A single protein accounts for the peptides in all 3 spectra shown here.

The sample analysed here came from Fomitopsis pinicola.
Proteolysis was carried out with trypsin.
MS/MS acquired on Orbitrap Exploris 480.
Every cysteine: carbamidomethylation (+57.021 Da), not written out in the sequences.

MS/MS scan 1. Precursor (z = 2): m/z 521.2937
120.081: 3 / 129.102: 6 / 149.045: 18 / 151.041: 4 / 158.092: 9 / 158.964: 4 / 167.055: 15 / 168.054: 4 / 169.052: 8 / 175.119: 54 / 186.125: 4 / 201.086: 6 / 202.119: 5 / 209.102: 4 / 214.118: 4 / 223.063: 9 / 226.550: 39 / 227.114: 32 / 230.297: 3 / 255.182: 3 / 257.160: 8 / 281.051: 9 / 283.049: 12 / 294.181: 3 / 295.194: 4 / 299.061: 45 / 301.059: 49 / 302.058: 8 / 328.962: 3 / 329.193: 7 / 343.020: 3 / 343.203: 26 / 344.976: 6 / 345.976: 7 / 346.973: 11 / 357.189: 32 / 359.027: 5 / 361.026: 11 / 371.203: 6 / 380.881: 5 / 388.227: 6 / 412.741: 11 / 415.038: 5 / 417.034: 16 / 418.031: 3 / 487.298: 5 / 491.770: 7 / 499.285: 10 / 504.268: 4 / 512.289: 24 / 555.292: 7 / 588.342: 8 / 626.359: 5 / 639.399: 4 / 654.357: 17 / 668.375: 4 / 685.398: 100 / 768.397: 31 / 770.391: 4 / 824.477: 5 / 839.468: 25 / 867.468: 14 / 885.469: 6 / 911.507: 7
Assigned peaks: 175.119 is y(1); 388.227 is y(3); 487.298 is y(4); 588.342 is y(5); 685.398 is y(6); 343.203 is y(6)^2; 201.086 is b(2); 357.189 is b(3); 555.292 is b(5); 654.357 is b(6); 768.397 is b(7); 867.468 is b(8); 158.092 is y(1)-NH3; 257.160 is y(2)-NH3; 371.203 is y(3)-NH3; 668.375 is y(6)-NH3; 824.477 is y(7)-NH3; 412.741 is y(7)-NH3^2; 911.507 is y(8)-NH3; 329.193 is a(3); 626.359 is a(6); 839.468 is a(8); 512.289 is prec-H2O^2; 186.125 is internal-VN-CO; 214.118 is internal-VN
Peptide matches:
#1 (+42.01)-ASRPTVNVR [99%]

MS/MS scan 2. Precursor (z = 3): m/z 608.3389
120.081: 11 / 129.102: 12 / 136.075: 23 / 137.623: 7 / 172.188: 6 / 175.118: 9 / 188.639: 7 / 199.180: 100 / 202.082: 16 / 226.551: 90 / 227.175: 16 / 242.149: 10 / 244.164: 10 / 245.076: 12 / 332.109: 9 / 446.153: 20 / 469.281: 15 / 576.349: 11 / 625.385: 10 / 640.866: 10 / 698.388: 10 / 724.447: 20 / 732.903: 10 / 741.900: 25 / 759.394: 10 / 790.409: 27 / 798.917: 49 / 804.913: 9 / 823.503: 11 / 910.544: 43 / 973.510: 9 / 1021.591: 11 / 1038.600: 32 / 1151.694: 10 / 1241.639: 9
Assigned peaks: 244.164 is y(2); 469.281 is y(5); 625.385 is y(6); 724.447 is y(7); 823.503 is y(8); 910.544 is y(9); 1038.600 is y(10); 1151.694 is y(11); 576.349 is y(11)^2; 640.866 is y(12)^2; 698.388 is y(13)^2; 741.900 is y(14)^2; 798.917 is y(15)^2; 227.175 is b(2); 129.102 is y(1)-H2O; 1021.591 is y(10)-NH3; 732.903 is y(14)-H2O^2; 790.409 is y(15)-NH3^2; 199.180 is a(2); 202.082 is internal-NS; 242.149 is internal-IQ; 245.076 is internal-DE; 332.109 is internal-SDE; 446.153 is internal-NSDE
Peptide matches:
#1 LINSDEIQSVVRPAGPK [99%]

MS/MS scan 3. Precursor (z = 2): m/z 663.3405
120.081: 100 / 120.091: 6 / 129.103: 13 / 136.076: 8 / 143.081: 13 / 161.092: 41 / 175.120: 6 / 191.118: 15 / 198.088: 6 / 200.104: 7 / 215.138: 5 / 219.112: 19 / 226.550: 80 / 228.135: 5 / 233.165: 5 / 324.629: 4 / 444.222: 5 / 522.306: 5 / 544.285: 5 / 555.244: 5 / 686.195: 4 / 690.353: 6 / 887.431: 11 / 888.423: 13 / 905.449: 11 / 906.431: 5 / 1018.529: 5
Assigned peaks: 161.092 is y(2); 143.081 is b(2); 200.104 is b(3); 690.353 is b(7); 905.449 is b(9); 1018.529 is b(10); 887.431 is b(9)-H2O; 888.423 is b(9)-NH3; 191.118 is internal-FA-CO; 219.112 is internal-FA; 228.135 is internal-LN; 120.081 is imm F
Peptide matches:
#1 AAGETFLNTLFAA [99%]

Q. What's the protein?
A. Large ribosomal subunit protein uL4 C-terminal domain-containing protein (FOMPIDRAFT_1023167, S8EEW2, Fomitopsis schrenkii).

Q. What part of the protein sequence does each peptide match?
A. ASRPTVNVR (2-10), LINSDEIQSVVRPAGPK (290-306), AAGETFLNTLFAA (360-372).

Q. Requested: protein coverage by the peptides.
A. Of the 372 residues in the protein, the peptides cover 39, or 10%.